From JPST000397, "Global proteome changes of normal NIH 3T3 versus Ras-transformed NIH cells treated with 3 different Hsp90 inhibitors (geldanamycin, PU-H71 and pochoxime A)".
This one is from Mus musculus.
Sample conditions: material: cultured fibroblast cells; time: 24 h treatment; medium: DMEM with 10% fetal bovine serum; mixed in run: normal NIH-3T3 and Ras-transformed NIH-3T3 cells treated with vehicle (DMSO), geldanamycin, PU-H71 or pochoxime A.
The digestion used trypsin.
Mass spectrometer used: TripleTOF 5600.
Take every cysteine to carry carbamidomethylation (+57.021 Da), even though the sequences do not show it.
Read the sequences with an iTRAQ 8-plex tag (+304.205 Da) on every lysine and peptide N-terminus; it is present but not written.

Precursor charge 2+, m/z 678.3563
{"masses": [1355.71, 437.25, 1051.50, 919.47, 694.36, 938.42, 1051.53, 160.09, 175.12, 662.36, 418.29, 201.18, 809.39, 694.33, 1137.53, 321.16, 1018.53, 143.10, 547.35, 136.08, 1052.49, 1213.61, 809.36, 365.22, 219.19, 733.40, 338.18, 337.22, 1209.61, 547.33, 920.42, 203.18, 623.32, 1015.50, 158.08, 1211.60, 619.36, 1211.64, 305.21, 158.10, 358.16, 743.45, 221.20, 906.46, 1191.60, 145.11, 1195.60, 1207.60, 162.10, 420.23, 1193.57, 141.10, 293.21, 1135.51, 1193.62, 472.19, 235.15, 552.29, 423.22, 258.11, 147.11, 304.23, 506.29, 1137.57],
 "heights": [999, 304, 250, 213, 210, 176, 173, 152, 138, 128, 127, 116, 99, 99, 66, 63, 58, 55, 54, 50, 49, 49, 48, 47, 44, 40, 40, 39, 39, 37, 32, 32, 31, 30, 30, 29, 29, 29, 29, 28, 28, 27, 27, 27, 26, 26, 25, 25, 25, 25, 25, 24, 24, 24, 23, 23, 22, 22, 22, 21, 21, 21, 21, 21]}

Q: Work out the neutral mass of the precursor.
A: Computed: 1354.698 Da. Method: (m/z − 1.00728) × 2.

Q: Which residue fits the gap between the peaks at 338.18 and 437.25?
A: Between the peaks lies a gap of 99.07, matching valine (V), for which the residue mass is 99.07.

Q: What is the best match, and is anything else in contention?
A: LEDAADVYR (confident)

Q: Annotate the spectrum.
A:
- Y immonium, 136.08
- y1, 175.12
- int(DAA), 258.11
- y2-NH3, 321.16
- y2, 338.18
- b1, 418.29
- y3-NH3, 420.23
- y3, 437.25
- b2, 547.35
- y4, 552.29
- y5, 623.32
- b3, 662.36
- y6, 694.36
- b4, 733.40
- y7, 809.39
- b6, 919.47
- y8-H2O, 920.42
- y8, 938.42
- b7, 1018.53
- parent, 1355.71

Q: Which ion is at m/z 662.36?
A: The peak at m/z 662.36 is assigned to b3, which represents the first 3 residues (LED), charge 1+.

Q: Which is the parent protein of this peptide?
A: N-alpha-acetyltransferase 15, NatA auxiliary subunit (Naa15, Q80UM3), residues 240 to 248.

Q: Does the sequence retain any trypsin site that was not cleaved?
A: Count: 0.